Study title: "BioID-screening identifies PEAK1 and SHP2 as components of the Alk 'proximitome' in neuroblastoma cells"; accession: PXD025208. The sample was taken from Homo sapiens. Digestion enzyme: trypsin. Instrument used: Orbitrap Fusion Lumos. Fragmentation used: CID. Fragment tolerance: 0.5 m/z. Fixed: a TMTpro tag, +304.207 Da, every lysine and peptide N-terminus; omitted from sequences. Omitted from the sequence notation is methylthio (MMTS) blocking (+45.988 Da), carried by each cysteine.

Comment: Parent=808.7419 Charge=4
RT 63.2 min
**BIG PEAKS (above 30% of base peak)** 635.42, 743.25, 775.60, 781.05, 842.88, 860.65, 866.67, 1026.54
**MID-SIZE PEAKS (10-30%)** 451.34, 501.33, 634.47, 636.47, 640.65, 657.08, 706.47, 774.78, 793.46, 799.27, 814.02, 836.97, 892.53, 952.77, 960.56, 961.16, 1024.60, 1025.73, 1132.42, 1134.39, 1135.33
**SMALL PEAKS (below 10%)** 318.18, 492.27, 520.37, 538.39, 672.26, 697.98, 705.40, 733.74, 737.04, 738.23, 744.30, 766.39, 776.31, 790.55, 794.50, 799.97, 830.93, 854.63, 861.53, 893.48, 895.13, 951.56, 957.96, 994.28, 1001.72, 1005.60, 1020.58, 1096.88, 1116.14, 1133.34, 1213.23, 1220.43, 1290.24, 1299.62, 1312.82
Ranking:
1. TKYP[+15.9949]TQSGKPPLLVSAPSK (moderate)
Marked peaks:
m/z 318.18: y3 2+
m/z 451.34: y1
m/z 501.33: b3 2+
m/z 520.37: y2-H2O
m/z 538.39: y2
m/z 635.42: y3
m/z 636.47: y3 isotope
m/z 657.08: y10 2+
m/z 706.47: y4
m/z 743.25: b12 3+
m/z 781.05: b13 3+
m/z 793.46: y5
m/z 794.50: y5 isotope
m/z 814.02: b14 3+
m/z 842.88: b15 3+
m/z 866.67: b16 3+
m/z 892.53: y6
m/z 893.48: y6 isotope
m/z 951.56: b9-H2O 2+
m/z 960.56: b9 2+
m/z 1001.72: b3
m/z 1005.60: y7
m/z 1116.14: y16 2+
m/z 1220.43: b14 2+
m/z 1290.24: b16-H2O 2+
m/z 1299.62: b16 2+
m/z 1312.82: y10